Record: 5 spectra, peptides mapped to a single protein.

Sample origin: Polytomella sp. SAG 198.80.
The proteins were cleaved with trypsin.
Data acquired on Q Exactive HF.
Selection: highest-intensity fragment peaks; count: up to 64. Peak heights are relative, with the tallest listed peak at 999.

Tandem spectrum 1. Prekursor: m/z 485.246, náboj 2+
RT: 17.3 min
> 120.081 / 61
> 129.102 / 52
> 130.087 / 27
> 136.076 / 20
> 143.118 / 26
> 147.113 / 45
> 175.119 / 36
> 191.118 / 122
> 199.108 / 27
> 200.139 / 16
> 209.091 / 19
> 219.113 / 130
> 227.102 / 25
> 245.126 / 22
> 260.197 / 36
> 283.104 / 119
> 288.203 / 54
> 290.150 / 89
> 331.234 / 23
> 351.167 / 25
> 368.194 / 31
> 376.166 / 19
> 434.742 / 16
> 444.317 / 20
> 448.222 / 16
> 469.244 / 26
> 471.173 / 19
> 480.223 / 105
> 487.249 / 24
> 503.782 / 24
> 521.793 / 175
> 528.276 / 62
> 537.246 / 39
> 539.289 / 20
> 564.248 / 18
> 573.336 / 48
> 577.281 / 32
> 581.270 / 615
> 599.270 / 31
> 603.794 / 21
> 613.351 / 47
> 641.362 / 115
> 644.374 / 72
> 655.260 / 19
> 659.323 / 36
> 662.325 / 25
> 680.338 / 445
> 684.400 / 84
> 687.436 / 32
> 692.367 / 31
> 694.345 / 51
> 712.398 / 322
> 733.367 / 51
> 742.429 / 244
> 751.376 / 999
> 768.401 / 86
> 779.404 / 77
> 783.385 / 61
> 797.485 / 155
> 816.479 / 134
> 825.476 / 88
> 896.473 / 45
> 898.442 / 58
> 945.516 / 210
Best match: AFAVTSMSR (prob. 0.99)
What each peak is:
y(1): 175.12
y(4): 480.22
y(5): 581.27
y(6): 680.34
y(7): 751.38
y(8): 898.44
b(2): 219.11
b(3): 290.15
y(2)-NH3: 245.13
y(3)-NH3: 376.17
y(5)-NH3: 564.25
y(6)-H2O: 662.33
y(7)-H2O: 733.37
a(2): 191.12
imm(F): 120.08

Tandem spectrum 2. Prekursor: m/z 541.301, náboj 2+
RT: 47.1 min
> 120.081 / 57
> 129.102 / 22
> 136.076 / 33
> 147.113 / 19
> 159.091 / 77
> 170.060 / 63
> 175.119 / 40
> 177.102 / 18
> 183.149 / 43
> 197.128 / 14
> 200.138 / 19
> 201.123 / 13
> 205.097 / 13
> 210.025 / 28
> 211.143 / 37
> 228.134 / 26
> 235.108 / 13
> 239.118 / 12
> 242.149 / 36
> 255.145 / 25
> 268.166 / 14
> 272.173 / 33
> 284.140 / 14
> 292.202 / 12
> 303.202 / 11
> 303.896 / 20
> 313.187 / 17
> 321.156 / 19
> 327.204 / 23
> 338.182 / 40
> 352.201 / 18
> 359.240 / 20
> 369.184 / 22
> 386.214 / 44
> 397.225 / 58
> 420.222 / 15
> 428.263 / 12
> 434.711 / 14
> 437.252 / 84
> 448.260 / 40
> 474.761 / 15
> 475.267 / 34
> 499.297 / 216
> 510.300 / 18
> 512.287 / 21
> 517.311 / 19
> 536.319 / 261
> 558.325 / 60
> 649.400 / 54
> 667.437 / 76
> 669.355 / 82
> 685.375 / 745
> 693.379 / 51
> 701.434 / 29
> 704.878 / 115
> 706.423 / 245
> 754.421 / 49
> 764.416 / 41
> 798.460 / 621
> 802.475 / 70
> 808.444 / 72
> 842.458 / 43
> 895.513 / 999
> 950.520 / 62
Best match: WPLWLNPR (prob. 0.99)
What each peak is:
y(1): 175.12
y(2): 272.17
y(3): 386.21
y(4): 499.30
y(5): 685.38
y(6): 798.46
y(7): 895.51
y(7)^2: 448.26
b(2): 284.14
b(3): 397.23
y(2)-NH3: 255.15
y(3)-NH3: 369.18
int(PL-CO): 183.15
int(LN-CO): 200.14
int(PL): 211.14
int(LN): 228.13
imm(W): 159.09

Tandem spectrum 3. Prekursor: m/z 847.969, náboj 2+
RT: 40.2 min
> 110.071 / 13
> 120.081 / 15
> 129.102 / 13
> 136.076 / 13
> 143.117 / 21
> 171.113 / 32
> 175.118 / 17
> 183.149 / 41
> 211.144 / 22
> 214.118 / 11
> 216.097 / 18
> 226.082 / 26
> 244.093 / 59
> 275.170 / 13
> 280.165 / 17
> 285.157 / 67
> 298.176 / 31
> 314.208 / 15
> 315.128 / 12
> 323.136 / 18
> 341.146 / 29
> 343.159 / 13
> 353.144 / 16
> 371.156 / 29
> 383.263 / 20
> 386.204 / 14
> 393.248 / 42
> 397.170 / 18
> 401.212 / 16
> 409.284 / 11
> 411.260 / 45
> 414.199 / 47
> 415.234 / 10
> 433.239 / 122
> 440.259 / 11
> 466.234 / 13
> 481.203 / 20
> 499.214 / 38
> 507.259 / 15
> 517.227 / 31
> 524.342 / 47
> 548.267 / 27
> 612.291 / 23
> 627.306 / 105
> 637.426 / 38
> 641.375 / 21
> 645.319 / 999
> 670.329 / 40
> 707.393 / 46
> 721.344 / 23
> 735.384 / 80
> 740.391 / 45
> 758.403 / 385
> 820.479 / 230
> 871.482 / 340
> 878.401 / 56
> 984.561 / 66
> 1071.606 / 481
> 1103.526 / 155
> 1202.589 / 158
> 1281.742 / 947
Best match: AVNEPISIILPDGTQK (prob. 0.99)
What each peak is:
y(2): 275.17
y(4): 433.24
y(5): 548.27
y(6): 645.32
y(7): 758.40
y(8): 871.48
y(9): 984.56
y(10): 1071.61
y(12): 1281.74
y(12)^2: 641.38
b(2): 171.11
b(3): 285.16
b(4): 414.20
y(1)-H2O: 129.10
y(4)-H2O: 415.23
y(6)-H2O: 627.31
y(7)-H2O: 740.39
b(4)-NH3: 397.17
a(2): 143.12
a(4): 386.20
int(PI-CO): 183.15
int(PI): 211.14
int(VN): 214.12
int(NE-CO): 216.10
int(NE-H2O): 226.08
int(NE): 244.09
int(PIS-H2O): 280.17
int(PIS): 298.18
int(ISI): 314.21
int(NEP-H2O): 323.14
int(NEP): 341.15
int(VNE): 343.16
int(PDGT): 371.16
int(PISI): 411.26
int(PDGTQ): 499.21
int(PISII): 524.34
int(PISIIL): 637.43

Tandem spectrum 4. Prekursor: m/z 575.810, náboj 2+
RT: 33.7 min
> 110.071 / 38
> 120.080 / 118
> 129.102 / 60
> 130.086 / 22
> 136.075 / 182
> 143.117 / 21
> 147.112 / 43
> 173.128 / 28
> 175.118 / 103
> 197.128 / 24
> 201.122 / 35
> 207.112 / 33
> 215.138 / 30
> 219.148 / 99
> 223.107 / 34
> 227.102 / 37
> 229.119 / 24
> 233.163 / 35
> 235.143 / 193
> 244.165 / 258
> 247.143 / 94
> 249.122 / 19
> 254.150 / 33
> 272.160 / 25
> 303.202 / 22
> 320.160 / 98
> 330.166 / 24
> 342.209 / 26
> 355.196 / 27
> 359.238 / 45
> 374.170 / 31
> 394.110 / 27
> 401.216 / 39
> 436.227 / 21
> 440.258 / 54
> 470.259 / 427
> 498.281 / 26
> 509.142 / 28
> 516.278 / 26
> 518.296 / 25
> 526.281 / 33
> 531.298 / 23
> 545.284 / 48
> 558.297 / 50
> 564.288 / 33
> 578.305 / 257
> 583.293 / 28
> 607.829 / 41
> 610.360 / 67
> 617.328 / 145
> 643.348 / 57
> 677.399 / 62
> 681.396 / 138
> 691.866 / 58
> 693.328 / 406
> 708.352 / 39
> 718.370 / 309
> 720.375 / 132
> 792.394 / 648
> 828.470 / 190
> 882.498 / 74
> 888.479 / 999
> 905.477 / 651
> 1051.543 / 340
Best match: VYGITFPEPK (prob. 0.99)
What each peak is:
y(1): 147.11
y(2): 244.17
y(4): 470.26
y(5): 617.33
y(6): 718.37
y(8): 888.48
y(9): 1051.54
b(3): 320.16
y(1)-H2O: 129.10
y(1)-NH3: 130.09
y(3)-H2O: 355.20
y(8)-NH3^2: 436.23
b(5)-H2O: 516.28
a(2): 235.14
int(IT-H2O): 197.13
int(IT): 215.14
int(PE): 227.10
int(TF): 249.12
int(GIT-H2O): 254.15
int(GIT): 272.16
int(FPE): 374.17
imm(F): 120.08
imm(Y): 136.08

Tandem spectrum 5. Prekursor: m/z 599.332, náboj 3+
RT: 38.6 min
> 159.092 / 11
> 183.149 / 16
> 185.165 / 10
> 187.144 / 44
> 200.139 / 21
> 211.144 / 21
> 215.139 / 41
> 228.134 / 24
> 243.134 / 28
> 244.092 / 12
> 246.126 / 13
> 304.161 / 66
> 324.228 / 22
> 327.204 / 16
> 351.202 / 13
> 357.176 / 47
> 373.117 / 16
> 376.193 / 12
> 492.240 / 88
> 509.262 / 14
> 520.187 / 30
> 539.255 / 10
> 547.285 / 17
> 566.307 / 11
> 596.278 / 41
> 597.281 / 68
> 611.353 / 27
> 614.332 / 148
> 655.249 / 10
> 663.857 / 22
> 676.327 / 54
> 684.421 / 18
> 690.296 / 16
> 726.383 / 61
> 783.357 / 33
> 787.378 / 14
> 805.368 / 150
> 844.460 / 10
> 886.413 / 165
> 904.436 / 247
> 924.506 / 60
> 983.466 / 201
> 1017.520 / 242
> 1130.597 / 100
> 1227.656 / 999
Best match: LENLVPLLVEEKDER (prob. 0.99)
What each peak is:
y(2): 304.16
y(4): 547.29
y(5): 676.33
y(6): 805.37
y(7): 904.44
y(8): 1017.52
y(8)^2: 509.26
y(9): 1130.60
y(10): 1227.66
y(10)^2: 614.33
b(2): 243.13
b(3): 357.18
a(2): 215.14
int(PL-CO): 183.15
int(NL-CO): 200.14
int(PL): 211.14
int(NL): 228.13
int(EN): 244.09
int(PLL): 324.23
int(NLV): 327.20
Likely interfering peptide: TIPC[Carbamidomethyl]DFIGFK, charge 2, m/z 599.30; its peaks: y(3) 351.20, y(5) 611.35, y(6) 726.38, y(7) 886.41, y(8) 983.47

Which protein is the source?
threonine--tRNA ligase (PPAR00522_LOCUS19218, A0A7S0VMW3, Polytomella parva).

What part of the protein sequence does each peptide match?
AVNEPISIILPDGTQK (68-83), AFAVTSMSR (264-272), VYGITFPEPK (287-296), WPLWLNPR (601-608), LENLVPLLVEEKDER (689-703).

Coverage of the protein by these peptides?
Coverage = 58/747 residues = 8%.